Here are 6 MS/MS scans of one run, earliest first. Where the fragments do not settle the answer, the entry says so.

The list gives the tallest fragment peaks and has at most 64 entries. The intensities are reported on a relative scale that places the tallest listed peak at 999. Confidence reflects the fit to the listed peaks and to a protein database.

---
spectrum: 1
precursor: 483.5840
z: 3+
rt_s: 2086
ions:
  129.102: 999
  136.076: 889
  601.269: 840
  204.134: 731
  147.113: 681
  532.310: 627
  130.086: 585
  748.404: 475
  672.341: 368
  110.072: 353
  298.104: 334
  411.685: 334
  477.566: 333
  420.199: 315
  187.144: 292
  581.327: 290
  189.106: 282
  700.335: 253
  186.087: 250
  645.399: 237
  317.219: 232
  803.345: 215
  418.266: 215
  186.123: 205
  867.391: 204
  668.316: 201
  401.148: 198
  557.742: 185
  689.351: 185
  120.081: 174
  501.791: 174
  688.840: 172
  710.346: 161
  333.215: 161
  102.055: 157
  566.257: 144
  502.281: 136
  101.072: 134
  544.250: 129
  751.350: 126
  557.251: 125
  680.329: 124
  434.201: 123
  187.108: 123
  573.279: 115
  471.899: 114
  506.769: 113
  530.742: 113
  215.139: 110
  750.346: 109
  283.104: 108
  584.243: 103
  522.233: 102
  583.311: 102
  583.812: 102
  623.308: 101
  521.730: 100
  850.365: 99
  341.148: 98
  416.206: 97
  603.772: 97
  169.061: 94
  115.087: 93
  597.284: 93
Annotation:
mz,ion
101.072,imm(Q)
102.055,imm(E)
129.102,y1-H2O+
130.086,y1-NH3+
147.113,y1+
333.215,y3+
477.566,precursor-NH3+++
532.310,y5+
544.250,b5+
573.279,a6+
584.243,b6-NH3+
601.269,b6+
645.399,y6+
672.341,y13-NH3++
700.335,b7+
748.404,y7+
803.345,b8+
Possible peptides:
  SRENGGVCIAQSVK isolated at M+1: almost certain, 99%
Calculated mass: 1446.7249 Da; Share of listed intensity explained: 41%; Bond coverage: 7 of 13; Taxon: Mus musculus; Order taken from the database: S1-G5, A10-Q11, S12-V13

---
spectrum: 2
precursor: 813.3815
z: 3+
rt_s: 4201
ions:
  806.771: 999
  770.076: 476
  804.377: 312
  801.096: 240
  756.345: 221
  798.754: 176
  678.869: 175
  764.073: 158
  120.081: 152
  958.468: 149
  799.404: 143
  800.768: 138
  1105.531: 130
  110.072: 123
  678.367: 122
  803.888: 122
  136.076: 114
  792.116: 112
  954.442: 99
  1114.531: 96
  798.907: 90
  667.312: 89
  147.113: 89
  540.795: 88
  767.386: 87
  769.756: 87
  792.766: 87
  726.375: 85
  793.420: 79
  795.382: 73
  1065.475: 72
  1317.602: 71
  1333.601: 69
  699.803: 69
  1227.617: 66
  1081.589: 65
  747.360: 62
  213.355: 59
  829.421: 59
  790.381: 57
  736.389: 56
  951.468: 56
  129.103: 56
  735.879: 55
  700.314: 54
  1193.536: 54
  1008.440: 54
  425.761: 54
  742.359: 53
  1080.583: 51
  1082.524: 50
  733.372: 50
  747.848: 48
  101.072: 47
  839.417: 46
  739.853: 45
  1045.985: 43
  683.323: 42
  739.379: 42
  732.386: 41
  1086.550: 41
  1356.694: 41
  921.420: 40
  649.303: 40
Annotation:
mz,ion
110.072,imm(H)
120.081,imm(F)
129.103,y1-H2O+
147.113,y1+
667.312,y12++
829.421,b7+
958.468,b8+
1008.440,y9+
1105.531,b9+
1317.602,b11+
1333.601,y12+
Possible peptides:
  LRFPAEDEFPDLSSHN[Ammonia-loss]NHMAK: less likely, 20%
  LRFPAEDEFPDLSSHNN[Ammonia-loss]HMAK: less likely, 20%
Too few site-determining ions to place the modification firmly.

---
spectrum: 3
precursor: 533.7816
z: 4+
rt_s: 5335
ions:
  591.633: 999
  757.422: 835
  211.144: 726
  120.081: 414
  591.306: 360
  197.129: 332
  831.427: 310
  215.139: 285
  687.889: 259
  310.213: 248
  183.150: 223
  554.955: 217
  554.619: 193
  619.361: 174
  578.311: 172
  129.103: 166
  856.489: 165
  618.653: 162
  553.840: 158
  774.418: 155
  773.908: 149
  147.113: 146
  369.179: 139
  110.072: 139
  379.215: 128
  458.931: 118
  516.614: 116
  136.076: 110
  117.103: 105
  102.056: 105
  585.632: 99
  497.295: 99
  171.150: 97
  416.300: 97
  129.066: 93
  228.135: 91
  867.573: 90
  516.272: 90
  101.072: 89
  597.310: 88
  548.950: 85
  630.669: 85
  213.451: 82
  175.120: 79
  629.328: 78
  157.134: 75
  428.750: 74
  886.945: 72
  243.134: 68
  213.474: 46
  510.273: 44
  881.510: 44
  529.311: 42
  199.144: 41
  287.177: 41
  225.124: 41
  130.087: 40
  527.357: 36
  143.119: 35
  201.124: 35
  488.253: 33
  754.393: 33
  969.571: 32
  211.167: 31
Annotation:
mz,ion
101.072,imm(Q)
102.056,a1+
110.072,imm(H)
120.081,imm(F)
175.120,y1+
215.139,a2+
225.124,b2-H2O+
243.134,b2+
458.931,y11+++
497.295,y8++
510.273,y4+
516.272,y13+++
553.840,y9++
554.619,y14+++
554.955,y14+++ 13C
597.310,y15+++
619.361,y10++
687.889,y11++
773.908,y13++
831.427,y14++
886.945,y15-NH3++
Possible peptides:
  EIVQDGDHMIIRTLSTFR isolated at M+1: almost certain, 99%
Calculated mass: 2130.0892 Da; Share of listed intensity explained: 32%; Bond coverage: 10 of 17; Taxon: Mus musculus; Order taken from the database: E1-I2, G6-D7, I11-L14, S15-F17

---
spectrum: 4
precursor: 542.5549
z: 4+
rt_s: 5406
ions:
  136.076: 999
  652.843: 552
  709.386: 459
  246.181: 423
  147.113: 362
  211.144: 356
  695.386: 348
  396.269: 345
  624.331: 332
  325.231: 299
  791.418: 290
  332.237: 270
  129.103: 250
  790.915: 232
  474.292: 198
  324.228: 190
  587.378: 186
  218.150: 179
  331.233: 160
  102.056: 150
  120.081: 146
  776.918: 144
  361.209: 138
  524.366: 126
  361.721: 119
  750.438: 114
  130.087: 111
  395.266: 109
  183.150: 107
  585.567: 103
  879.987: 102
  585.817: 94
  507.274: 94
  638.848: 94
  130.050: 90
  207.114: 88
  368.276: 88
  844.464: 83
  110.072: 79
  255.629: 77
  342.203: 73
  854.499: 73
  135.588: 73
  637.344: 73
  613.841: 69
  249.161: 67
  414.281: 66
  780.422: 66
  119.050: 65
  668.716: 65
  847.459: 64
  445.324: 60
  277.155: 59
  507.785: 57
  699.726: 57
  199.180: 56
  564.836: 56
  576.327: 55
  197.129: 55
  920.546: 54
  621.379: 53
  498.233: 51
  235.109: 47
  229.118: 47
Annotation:
mz,ion
102.056,imm(E)
120.081,imm(F)
129.103,y1-H2O+
130.087,y1-NH3+
136.076,imm(Y)
147.113,y1+
183.150,int IP-CO
207.114,a2+
211.144,int IP
229.118,int ID
235.109,b2+
246.181,y2+
249.161,int IY-CO
277.155,int IY
342.203,int LID
361.209,y3+
474.292,y4+
498.233,int PREN[Deamidated]
587.378,y5+
624.331,b10++
637.344,b5+
652.843,b11++
668.716,y17+++
709.386,b12++
750.438,b6+
790.915,b13++
791.418,b13++ 13C
847.459,b14++
920.546,y8+
Possible peptides:
  YAVRFIPREN[Deamidated]GIYLIDVK: highly likely, 85%
Calculated mass: 2166.1837 Da; Share of listed intensity explained: 60%; Bond coverage: 12 of 17; Taxon: Mus musculus; Order taken from the database: V3-F5, P7-N10

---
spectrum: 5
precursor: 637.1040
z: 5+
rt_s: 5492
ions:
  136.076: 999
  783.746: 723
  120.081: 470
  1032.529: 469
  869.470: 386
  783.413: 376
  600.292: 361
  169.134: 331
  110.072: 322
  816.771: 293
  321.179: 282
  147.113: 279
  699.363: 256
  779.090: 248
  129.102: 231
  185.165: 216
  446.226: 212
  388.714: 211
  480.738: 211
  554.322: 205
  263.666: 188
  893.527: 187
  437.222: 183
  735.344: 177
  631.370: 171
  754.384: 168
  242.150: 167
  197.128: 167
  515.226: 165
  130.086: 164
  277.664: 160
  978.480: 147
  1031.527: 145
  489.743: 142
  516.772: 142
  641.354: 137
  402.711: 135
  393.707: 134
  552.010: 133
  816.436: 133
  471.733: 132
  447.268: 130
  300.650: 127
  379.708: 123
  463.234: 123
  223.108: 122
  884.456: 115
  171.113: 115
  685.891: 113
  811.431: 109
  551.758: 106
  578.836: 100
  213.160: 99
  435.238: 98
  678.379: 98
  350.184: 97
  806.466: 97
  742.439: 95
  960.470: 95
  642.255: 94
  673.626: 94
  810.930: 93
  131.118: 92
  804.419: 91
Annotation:
mz,ion
110.072,imm(H)
120.081,imm(F)
129.102,y1-H2O+
130.086,y1-NH3+
136.076,imm(Y)
147.113,y1+
171.113,int GL
185.165,int LV-CO
213.160,int LV
277.664,b4++
300.650,y5++
321.179,b5++
350.184,y6++
393.707,b6-H2O++
402.711,b6++
435.238,y8++
437.222,b7-H2O++
446.226,b7++
463.234,y4+
480.738,b8-H2O++
489.743,b8++
516.772,y9++
554.322,b4+
600.292,y5+
641.354,b5+
699.363,y6+
735.344,y20+++
804.419,b6+
869.470,y8+
960.470,b8-H2O+
978.480,b8+
1032.529,y9+
Possible peptides:
  FRLHSYSSPTFCD[Dehydrated]H[Oxidation]CGSLLYGLVHQGMK: less likely, 20%
  FRLHSYSSP[Oxidation]TFCD[Dehydrated]HCGSLLYGLVHQGMK: less likely, 20%
Too few site-determining ions to place the modification firmly.

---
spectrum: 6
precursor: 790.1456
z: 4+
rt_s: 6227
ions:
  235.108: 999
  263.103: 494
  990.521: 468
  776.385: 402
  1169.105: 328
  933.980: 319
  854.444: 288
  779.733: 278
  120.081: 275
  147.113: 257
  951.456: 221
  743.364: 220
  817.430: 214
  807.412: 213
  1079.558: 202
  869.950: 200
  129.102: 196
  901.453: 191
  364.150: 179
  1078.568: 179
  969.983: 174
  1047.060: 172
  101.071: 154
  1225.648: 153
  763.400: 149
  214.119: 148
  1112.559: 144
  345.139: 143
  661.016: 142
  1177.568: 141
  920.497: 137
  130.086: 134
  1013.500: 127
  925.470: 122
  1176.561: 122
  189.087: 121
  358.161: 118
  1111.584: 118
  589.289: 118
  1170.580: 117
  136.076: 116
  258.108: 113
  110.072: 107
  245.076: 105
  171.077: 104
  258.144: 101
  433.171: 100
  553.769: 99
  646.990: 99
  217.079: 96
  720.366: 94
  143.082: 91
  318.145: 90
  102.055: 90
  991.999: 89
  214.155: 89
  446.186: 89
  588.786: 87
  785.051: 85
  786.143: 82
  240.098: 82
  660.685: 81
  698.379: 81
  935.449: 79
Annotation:
mz,ion
101.071,imm(Q)
102.055,imm(E)
110.072,imm(H)
120.081,imm(F)
129.102,y1-H2O+
130.086,y1-NH3+
147.113,y1+
171.077,int TS-H2O
189.087,int TS
235.108,a2+
240.098,int EQ-H2O
245.076,int DE
258.108,int EQ
258.144,y2-NH3+
263.103,b2+
345.139,int SEQ
358.161,int IDE
364.150,b3+
433.171,b4-H2O+
446.186,int TSEQ
660.685,y17+++
661.016,y17+++ 13C
698.379,y18+++
779.733,y20+++
817.430,y21+++
869.950,y15++
925.470,y16-NH3++
933.980,y16++
990.521,y17++
1047.060,y18++
1111.584,y19++
1169.105,y20++
1225.648,y21++
Possible peptides:
  DFTSEQIDEILQN[Ammonia-loss]HTEIVFARTSPQQK: less likely, 20%
  DFTSEQIDEILQNHTEIVFARTSPQQ[Ammonia-loss]K: less likely, 5%
  DFTSEQIDEILQNHTEIVFARTSPQ[Ammonia-loss]QK: less likely, 5%
Too few site-determining ions to place the modification firmly.

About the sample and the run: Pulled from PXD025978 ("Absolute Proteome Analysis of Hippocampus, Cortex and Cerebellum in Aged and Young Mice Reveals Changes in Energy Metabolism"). The sample under study is from Mus musculus. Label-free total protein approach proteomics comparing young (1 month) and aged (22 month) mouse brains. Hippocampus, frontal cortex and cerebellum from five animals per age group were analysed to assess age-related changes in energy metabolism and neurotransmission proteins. Conditions of this sample: strain: C57BL/10J; extract: SDS lysate, MED FASP LysC and trypsin digest. Cleavage enzyme: trypsin. Spectra were recorded on Q Exactive HF using HCD fragmentation.